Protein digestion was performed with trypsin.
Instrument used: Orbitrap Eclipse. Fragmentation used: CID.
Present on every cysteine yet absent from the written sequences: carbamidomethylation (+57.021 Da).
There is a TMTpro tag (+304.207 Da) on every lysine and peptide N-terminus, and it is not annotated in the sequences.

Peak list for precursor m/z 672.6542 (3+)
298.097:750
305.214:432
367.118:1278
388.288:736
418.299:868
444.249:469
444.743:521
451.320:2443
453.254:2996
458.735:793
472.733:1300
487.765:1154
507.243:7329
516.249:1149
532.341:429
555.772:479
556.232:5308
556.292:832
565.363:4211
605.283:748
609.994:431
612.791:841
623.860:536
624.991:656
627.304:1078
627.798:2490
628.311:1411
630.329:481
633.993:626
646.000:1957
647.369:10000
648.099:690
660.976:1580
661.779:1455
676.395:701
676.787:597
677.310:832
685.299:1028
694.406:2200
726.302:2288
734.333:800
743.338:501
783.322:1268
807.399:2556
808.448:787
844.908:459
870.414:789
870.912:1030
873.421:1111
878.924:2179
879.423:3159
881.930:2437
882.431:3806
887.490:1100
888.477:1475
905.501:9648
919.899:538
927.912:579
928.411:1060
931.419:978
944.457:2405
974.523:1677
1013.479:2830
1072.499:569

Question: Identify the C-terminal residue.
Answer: Lysine [K].

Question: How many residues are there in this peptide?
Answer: Residue count: 11.

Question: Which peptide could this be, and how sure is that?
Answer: INDCHS[Phospho]PNENK
Chance of being right: 99%
Lower-ranked matches: nothing close

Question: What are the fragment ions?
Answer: 451.320 = y1; 565.363 = y2; 694.406 = y3; 808.448 = y4; 905.501 = y5; 453.254 = y5^2+; 1072.499 = y6; 605.283 = y7^2+; 685.299 = y8^2+; 418.299 = b1; 532.341 = b2; 647.369 = b3; 807.399 = b4; 944.457 = b5; 472.733 = b5^2+; 556.232 = b6^2+; 661.779 = b8^2+; 726.302 = b9^2+; 783.322 = b10^2+; 676.395 = y3-H2O; 887.490 = y5-H2O; 888.477 = y5-NH3; 444.249 = y5-H2O^2+; 444.743 = y5-NH3^2+; 974.523 = y6-H3PO4; 487.765 = y6-H3PO4^2+; 556.292 = y7-H3PO4^2+; 676.787 = y8-NH3^2+; 1013.479 = b6-H3PO4; 507.243 = b6-H3PO4^2+; 555.772 = b7-H3PO4^2+; 612.791 = b8-H3PO4^2+; 677.310 = b9-H3PO4^2+; 734.333 = b10-H3PO4^2+; 298.097 = CH internal; 305.214 = tag ion

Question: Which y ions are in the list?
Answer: y1, y2, y3, y4, y5, y6, y7 and y8.